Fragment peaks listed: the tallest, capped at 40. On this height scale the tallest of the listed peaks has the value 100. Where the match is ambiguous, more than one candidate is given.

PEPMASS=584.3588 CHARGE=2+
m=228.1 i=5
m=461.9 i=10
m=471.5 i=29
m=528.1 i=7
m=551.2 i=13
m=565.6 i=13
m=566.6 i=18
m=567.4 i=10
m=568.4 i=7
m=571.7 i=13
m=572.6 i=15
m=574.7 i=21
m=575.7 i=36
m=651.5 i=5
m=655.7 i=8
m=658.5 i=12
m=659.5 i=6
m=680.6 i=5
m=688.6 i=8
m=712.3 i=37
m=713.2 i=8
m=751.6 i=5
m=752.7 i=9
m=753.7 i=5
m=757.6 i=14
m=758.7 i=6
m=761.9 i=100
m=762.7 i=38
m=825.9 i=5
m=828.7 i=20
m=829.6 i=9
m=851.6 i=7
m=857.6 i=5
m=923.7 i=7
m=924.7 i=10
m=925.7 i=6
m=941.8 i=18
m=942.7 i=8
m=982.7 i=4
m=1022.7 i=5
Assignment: ILIAVSHSSIK
Confidence in the match: 0.99
Calculated mass: 1166.7023 Da | Cleavages seen: 6 of 10 | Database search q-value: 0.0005 | Source protein: UspA domain-containing protein (SELMODRAFT_173688, D8RRZ9) | Position in protein: 19-29 | Taxon: Selaginella moellendorffii
Identified fragments:
| m/z | ion |
|---|---|
| 471.5 | y9++ |
| 528.1 | y10++ |
| 571.7 | y5+ |
| 575.7 | precursor-H2O++ |
| 658.5 | y6+ |
| 659.5 | y6+ isotope |
| 757.6 | y7+ |
| 758.7 | y7+ isotope |
| 828.7 | y8+ |
| 829.6 | y8+ isotope |
| 923.7 | y9-H2O+ |
| 924.7 | y9-NH3+ |
| 925.7 | y9-NH3+ isotope |
| 941.8 | y9+ |
| 942.7 | y9+ isotope |

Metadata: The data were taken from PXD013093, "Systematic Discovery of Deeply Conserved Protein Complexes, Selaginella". Derived from Selaginella moellendorffii. Experimental condition: run type: fraction series; material: green tissue; extract: native protein extract, size exclusion chromatography; fraction: SEC fraction 23. Protein digestion was performed with trypsin. Run on Orbitrap Fusion Lumos. Fragments were measured at unit resolution, so match them within 0.5 m/z.